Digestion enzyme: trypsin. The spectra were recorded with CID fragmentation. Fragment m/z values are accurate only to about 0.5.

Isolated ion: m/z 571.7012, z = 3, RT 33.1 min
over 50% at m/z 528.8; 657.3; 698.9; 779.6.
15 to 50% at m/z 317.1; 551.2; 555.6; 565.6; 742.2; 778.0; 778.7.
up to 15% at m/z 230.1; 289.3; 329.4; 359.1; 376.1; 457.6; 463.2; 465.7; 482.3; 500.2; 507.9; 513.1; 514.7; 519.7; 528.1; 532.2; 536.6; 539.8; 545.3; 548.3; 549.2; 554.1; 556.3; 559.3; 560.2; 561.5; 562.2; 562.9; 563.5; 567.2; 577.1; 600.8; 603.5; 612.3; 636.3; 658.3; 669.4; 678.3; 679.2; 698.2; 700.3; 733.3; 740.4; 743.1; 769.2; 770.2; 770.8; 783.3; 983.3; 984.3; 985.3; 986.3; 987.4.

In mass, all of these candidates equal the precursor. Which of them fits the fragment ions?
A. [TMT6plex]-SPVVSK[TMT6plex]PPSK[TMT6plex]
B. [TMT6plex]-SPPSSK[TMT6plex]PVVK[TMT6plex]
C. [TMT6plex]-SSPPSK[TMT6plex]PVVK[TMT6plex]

Selected: A, [TMT6plex]-SPVVSK[TMT6plex]PPSK[TMT6plex].

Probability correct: 99%
Annotated peaks:
317.1  b1
329.4  y4++
359.1  y1-NH3
376.1  y1
463.2  y2
507.9  y5++
519.7  b6-H2O++
528.8  b6++
551.2  y6++
560.2  y3
565.6  precursor-H2O+++
600.8  y7++
612.3  b4
657.3  y4
658.3  y4 13C
669.4  b9++
698.9  y9++